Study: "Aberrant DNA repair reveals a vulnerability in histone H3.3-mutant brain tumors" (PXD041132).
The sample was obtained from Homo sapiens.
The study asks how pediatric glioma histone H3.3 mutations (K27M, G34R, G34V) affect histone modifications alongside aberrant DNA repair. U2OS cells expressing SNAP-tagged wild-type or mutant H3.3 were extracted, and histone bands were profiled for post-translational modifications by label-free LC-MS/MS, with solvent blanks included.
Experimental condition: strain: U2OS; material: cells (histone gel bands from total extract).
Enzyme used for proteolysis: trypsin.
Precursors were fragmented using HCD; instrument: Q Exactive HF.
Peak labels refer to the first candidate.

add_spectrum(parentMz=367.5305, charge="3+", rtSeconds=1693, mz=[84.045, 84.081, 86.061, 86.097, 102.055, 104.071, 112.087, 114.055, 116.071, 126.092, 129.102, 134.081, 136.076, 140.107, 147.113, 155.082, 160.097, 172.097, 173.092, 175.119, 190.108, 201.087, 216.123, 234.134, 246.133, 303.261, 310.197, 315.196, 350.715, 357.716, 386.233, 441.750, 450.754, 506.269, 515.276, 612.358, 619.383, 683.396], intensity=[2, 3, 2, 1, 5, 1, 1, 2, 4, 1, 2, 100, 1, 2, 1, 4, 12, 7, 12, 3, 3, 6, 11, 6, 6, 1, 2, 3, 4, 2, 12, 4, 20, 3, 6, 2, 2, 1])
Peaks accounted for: 175.119 = y1 +R, 315.196 = y5²⁺, 350.715 = y6²⁺ +A, 386.233 = y7²⁺ +A, 450.754 = y8²⁺ +E, 515.276 = y9²⁺ +E, 201.087 = b2 +AE, 612.358 = y5-NH3, 683.396 = y6-NH3, 441.750 = y8-H2O²⁺, 506.269 = y9-H2O²⁺, 173.092 = a2, 84.045 = imm. E-H2O, 86.097 = imm. L/I, 102.055 = imm. E, 112.087 = imm. R-NH3
Candidate peptides:
#1 AEEAAGQLRR (confident)
Molecular formula: C44H77N17O16
Precursor mass error: -3.4 ppm
Intensity explained: 33%
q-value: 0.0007
Source protein: Retinol dehydrogenase 14 (RDH14, Q9HBH5)
Protein positions: 80-89
Precursor neutral mass: 1099.570 Da
Order taken from the database: G6-R9